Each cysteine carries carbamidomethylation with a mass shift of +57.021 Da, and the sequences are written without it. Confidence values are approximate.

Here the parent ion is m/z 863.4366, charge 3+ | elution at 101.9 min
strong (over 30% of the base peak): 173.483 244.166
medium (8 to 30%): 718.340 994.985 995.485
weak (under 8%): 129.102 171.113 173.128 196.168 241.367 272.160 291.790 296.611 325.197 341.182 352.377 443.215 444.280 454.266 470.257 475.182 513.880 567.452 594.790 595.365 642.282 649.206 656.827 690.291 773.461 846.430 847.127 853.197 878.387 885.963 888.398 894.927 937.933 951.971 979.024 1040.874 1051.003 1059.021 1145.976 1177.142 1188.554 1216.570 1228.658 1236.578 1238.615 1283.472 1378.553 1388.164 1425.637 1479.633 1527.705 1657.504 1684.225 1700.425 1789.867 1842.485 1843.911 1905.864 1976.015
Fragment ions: y2 +PK at 244.166; y6 at 718.340; y7 +K at 846.430; y11 at 1228.658; y16²⁺ at 894.927; y18²⁺ +SL at 994.985; y19²⁺ +Q at 1059.021; b2 +GL at 171.113; b3 +T at 272.160; y1-H2O at 129.102; b4-H2O at 341.182; b5-H2O at 454.266; internal-LDVD at 443.215; internal-PDFD at 475.182; y18²⁺ M+1 at 995.485
Ranked matches:
#1 GLTSLQSLDVDACPLATKPDFDPK - 90%
Mass error: +1.5 ppm
Explained intensity: 29%
Bonds covered: 9 of 23

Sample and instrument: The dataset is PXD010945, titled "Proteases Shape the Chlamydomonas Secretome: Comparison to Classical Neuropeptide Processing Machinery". Species sampled: Chlamydomonas reinhardtii. Experimental condition: material: soluble secretome of mating gametes; extract: SDS-PAGE gel slice, tryptic digest. Proteolysis was carried out with trypsin. Note that the data were acquired on Orbitrap Fusion with HCD fragmentation.